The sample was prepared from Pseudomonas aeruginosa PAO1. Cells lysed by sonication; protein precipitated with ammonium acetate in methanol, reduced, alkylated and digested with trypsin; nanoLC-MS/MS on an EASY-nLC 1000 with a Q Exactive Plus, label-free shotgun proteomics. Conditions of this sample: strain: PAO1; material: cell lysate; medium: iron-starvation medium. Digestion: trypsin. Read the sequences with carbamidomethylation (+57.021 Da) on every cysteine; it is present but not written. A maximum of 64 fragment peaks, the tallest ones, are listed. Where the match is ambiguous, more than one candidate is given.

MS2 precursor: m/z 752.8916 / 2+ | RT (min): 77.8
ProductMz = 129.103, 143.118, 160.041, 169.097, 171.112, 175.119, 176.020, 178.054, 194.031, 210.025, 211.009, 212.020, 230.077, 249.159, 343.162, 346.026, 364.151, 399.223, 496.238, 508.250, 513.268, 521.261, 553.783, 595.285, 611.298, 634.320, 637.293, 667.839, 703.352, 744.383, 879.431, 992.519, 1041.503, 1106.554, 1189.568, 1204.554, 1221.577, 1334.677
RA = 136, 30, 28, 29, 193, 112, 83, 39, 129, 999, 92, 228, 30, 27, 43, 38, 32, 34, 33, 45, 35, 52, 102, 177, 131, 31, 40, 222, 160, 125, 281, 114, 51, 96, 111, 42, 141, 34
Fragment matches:
| m/z | ion |
|---|---|
| 175.119 | y1 +R |
| 508.250 | y4 +GFE |
| 637.293 | y5 +E |
| 879.431 | y7 +KN |
| 992.519 | y8 +L |
| 1106.554 | y9 +N |
| 553.783 | y9²⁺ |
| 1221.577 | y10 +D |
| 611.298 | y10²⁺ |
| 1334.677 | y11 +I |
| 667.839 | y11²⁺ |
| 703.352 | y12²⁺ +A |
| 171.112 | b2 +VA |
| 399.223 | b4 +ID |
| 513.268 | b5 +N |
| 1204.554 | y10-NH3 |
| 496.238 | b5-NH3 |
| 143.118 | a2 |
| 744.383 | parent-NH3²⁺ |
| 230.077 | internal DN |
| 343.162 | internal IDN |
Peptide call: VAIDNLKNEGFER
Estimated probability: 99%
Modifications: none | Matched intensity: 47% | From protein: UDP-2,3-diacetamido-2,3-dideoxy-D-glucuronate 2-epimerase (wbpI, G3XD61) | Location: 150-162 | Taxon: Pseudomonas aeruginosa | Measured neutral mass: 1503.769 Da